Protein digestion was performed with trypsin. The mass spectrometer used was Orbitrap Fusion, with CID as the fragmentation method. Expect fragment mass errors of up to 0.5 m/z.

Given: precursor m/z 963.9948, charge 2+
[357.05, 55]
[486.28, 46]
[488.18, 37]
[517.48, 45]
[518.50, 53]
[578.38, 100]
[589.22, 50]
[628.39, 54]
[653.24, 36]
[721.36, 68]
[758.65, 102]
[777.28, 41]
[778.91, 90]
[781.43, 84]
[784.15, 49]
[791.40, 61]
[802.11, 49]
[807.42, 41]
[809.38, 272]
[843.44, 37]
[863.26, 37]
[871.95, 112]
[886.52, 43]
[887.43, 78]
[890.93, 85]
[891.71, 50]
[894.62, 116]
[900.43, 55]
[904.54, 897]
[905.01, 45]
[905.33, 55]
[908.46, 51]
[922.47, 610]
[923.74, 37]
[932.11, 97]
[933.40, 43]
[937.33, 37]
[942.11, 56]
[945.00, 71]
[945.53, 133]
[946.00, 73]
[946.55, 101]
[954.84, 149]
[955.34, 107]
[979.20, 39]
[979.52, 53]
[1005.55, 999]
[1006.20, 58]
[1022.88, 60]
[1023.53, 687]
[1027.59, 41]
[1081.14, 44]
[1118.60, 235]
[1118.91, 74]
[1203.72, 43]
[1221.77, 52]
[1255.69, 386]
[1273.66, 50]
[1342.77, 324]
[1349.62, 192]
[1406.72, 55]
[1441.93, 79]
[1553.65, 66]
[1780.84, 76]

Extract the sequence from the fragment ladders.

Precursor (2+) at m/z 963.9948: neutral mass 1925.975 Da.

Stepping through the y ions from the C-terminus, beginning from water plus a proton (19.018):
y? 578.38: +559.36 = an unresolved gap
y? 807.42: +229.04 = a gap (could be D + N, or K/Q + T, in either order)
y? 904.54: +97.12 = P
y? 1005.55: +101.01 = T
y? 1118.60: +113.05 = L/I
y? 1255.69: +137.09 = H
y? 1342.77: +87.08 = S
y? 1441.93: +99.16 = V
From the last y ion to the whole peptide (MH+): 485.05 = an unresolved gap

Series: b; read from: N-terminus; start: a proton (1.007):
b? 486.28: +485.27 = an unresolved gap
b? 809.38: +323.10 = a gap (could be C(+57.02) + Y, or H + W, in either order)
b? 922.47: +113.09 = L/I
b? 1023.53: +101.06 = T
b? 1221.77: +198.24 = a gap (could be P + T, or V + V, in either order)
b? 1349.62: +127.85 = K/Q
b? 1406.72: +57.10 = G
b? 1553.65: +146.93 = F
b? 1780.84: +227.19 = a gap (could be A + R, or K/Q + V, or L/I + N, in either order)
Subtract the last b ion from the whole peptide (MH+, less water): 128.13 = K/Q

Joining the ladders at b 1221.77 and y 807.42: 101.20 = T

These steps get as far as [gap 485.27]VSHLTPT(K/Q)GF[gap 227.19](K/Q), leaving the gaps open. L = Leu or Ile.

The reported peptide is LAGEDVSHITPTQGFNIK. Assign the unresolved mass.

LAGED weighs 485.212, for the gap of 485.27.
NI weighs 227.127, for the gap of 227.19.
Peptide mass: 1925.985 Da (calculated).

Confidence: 99%
Peak assignments: 486.28 [b5]; 578.38 [y5]; 628.39 [y11(2+)]; 721.36 [y13(2+)]; 778.91 [y14(2+)]; 781.43 [a8]; 791.40 [b8-H2O]; 807.42 [y7]; 809.38 [b8]; 843.44 [y15(2+)]; 871.95 [y16(2+)]; 886.52 [y8-H2O]; 887.43 [y8-NH3]; 890.93 [b17(2+)]; 904.54 [y8]; 922.47 [b9]; 954.84 [prec-H2O(2+)]; 1005.55 [y9]; 1023.53 [b10]; 1118.60 [y10]; 1203.72 [b12-H2O]; 1221.77 [b12]; 1255.69 [y11]; 1342.77 [y12]; 1349.62 [b13]; 1406.72 [b14]; 1441.93 [y13]; 1553.65 [b15]; 1780.84 [b17]